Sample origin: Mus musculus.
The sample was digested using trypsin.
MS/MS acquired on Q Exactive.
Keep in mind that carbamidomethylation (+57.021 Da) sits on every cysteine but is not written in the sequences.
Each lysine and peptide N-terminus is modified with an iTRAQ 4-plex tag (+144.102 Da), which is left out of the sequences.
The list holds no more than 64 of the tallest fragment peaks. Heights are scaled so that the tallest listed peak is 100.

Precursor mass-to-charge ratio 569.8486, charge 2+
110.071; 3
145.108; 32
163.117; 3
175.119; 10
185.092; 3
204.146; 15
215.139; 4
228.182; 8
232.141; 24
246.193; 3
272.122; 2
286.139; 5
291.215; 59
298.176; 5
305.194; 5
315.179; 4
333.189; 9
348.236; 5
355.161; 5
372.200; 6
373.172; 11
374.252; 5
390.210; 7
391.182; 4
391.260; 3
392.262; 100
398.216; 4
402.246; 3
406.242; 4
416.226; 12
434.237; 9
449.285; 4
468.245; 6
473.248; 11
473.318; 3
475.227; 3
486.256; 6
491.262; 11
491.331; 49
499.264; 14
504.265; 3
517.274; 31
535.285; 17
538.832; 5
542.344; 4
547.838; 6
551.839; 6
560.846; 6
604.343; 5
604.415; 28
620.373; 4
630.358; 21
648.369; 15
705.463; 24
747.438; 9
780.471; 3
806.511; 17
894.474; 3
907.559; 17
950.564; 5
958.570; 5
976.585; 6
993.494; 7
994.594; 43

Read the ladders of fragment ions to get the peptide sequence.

The precursor ion at m/z 569.8486 carries charge 2+, so its neutral mass is 1137.683 Da.

y ions: C-terminus first, starting mass water plus a proton (19.018):
y1 291.215: +272.197 = K(+144.10)
y2 392.262: +101.047 = T
y3 491.331: +99.069 = V
y4 604.415: +113.084 = L/I
y5 705.463: +101.048 = T
y6 806.511: +101.048 = T
y7 907.559: +101.048 = T
Beyond the last y ion, up to the whole peptide (MH+): 231.13 = S with the terminal +144.10

b series, read from the N-terminus, beginning at a proton (1.007):
b1 232.141: +231.134 = S with the terminal +144.10
b2 333.189: +101.048 = T
b3 434.237: +101.048 = T
b4 535.285: +101.048 = T
b5 648.369: +113.084 = L/I
b6 747.438: +99.069 = V
The last b ion falls 373.24 short of MH+ minus water, which corresponds to perhaps K(+144.10) + T (order unknown)

The peptide in the match is STTTLVTK, at 1137.685 Da by calculation. Telling L from I takes more than these masses.

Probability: 99%
Marked peaks: 291.215 (y1); 392.262 (y2); 491.331 (y3); 604.415 (y4); 705.463 (y5); 806.511 (y6); 907.559 (y7); 232.141 (b1); 333.189 (b2); 434.237 (b3); 535.285 (b4); 648.369 (b5); 747.438 (b6); 374.252 (y2-H2O); 473.318 (y3-H2O); 315.179 (b2-H2O); 416.226 (b3-H2O); 517.274 (b4-H2O); 630.358 (b5-H2O); 204.146 (a1); 305.194 (a2); 406.242 (a3); 620.373 (a5); 560.846 (prec-H2O(2+)); 215.139 (internal TL); 145.108 (whole tag)